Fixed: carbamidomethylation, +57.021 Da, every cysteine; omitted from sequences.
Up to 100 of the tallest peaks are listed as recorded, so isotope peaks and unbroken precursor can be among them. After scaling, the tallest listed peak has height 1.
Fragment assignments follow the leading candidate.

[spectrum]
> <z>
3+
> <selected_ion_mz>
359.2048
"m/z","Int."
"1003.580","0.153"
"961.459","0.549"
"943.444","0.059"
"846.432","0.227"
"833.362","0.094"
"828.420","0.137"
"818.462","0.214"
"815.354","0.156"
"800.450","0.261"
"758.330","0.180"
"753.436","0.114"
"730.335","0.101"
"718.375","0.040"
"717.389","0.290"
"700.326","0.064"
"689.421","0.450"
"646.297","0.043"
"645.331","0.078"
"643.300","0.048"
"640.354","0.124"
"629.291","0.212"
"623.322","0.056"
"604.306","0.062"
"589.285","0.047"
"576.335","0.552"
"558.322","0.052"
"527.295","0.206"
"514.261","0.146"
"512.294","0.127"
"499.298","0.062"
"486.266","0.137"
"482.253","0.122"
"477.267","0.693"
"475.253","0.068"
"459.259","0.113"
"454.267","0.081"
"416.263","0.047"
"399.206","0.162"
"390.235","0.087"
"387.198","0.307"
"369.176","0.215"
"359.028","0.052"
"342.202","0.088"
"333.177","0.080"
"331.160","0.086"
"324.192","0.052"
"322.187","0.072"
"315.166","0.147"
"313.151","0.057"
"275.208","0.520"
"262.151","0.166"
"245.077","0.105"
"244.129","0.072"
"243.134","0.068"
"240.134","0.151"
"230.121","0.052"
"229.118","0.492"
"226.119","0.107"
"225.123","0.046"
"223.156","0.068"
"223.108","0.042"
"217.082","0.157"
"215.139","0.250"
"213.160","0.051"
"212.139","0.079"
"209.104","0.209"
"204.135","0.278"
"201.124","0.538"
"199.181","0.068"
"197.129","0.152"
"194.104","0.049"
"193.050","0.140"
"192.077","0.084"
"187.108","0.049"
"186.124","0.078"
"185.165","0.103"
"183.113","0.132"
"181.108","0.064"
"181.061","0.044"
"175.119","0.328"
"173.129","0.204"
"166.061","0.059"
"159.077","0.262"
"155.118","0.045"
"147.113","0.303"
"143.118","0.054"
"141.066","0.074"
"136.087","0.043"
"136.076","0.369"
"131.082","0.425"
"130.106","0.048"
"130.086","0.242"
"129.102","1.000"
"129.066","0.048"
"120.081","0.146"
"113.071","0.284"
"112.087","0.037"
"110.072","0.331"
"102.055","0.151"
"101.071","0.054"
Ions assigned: 147.113 [y1], 275.208 [y2], 390.235 [y3], 477.267 [y4], 576.335 [y5], 689.421 [y6], 818.462 [y7], 159.077 [b2], 129.102 [y1-H2O], 130.086 [y1-NH3], 187.108 [y3-NH3^2+], 459.259 [y4-H2O], 558.322 [y5-H2O], 800.450 [y7-H2O], 141.066 [b2-H2O], 240.134 [b3-H2O], 369.176 [b4-H2O], 131.082 [a2], 313.151 [internal SDK-H2O], 324.192 [internal VEI-H2O], 331.160 [internal SDK], 342.202 [internal VEI], 102.055 [Imm-E], 130.106 [y1-H2O iso1]
Peptide call: GTVEIVSDKK
P(correct): 99%
PTMs: none
Calculated monoisotopic mass: 1074.5921 Da
Matched intensity: 37%
Bonds covered: 8 of 9
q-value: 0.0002
Taxon: Trypanosoma brucei
Order not shown by the fragments: G1-T2

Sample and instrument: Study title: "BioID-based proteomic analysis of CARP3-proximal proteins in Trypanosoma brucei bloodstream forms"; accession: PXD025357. Derived from Trypanosoma brucei. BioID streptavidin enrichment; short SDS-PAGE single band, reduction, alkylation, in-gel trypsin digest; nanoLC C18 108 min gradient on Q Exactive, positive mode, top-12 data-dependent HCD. Recorded for this sample: material: cells; time: bloodstream form. Peptides were generated by digestion with trypsin. Measured on Q Exactive. Multiply charged fragments may be listed at their singly charged m/z, since the data were charge-deconvoluted.